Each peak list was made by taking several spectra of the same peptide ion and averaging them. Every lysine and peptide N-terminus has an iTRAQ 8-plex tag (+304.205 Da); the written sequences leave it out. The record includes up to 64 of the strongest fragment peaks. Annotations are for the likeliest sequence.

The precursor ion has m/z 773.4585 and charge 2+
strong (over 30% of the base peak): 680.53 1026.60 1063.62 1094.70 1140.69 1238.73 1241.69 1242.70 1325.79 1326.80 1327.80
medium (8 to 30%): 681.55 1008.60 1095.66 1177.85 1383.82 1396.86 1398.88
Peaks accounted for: 680.53 y4; 1008.60 b7; 681.55 y4 isotope
Peptide call: LSVFDAASK
Conf.: fairly high, 90%
PTMs: only the fixed ones | Source protein: Aconitate hydratase 2, mitochondrial (ACO2, Q94A28)

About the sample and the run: The material is from Arabidopsis thaliana. MS/MS fragmentation: CID. Fragments were measured at unit resolution, so match them within 0.5 m/z.